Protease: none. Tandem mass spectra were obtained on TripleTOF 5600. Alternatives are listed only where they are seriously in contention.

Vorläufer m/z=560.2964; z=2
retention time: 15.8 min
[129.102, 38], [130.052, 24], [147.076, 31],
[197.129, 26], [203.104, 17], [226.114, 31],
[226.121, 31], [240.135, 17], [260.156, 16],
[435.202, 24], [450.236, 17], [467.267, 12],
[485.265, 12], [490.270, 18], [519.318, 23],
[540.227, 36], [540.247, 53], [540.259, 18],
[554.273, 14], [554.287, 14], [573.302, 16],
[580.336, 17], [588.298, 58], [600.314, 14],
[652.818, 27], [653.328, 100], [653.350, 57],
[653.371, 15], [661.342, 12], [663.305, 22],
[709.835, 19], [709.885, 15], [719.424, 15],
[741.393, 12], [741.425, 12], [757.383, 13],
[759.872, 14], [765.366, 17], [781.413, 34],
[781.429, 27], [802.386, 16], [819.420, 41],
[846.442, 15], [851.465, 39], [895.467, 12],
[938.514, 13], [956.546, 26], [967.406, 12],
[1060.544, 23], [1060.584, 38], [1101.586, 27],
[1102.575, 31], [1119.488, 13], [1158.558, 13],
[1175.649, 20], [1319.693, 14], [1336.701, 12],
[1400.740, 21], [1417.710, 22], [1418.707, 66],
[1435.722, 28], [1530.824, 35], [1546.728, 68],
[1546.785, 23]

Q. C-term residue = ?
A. The residue is tyrosine (Y).

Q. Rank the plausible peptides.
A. [Gln->pyro-Glu]-QLNKIRDSY
Certainty: very high

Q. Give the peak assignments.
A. y5 = 653.33, y4 = 540.25, b7 = 851.47, y6 = 781.41, a2 = 197.13, b4-NH3 = 450.24, b5 = 580.34, b6-NH3 = 719.42, b8 = 938.51, y7 = 895.47, b4 = 467.27

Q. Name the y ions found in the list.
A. y4, y5, y6 and y7.

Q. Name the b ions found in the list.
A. b4, b5, b7 and b8.

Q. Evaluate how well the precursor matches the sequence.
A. The calculated value is m/z 560.2933, and the resulting error is +5.6 ppm.

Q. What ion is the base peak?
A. The peak at m/z 653.328 is the ion y5, which here means the last 5 residues (IRDSY), charge 1+.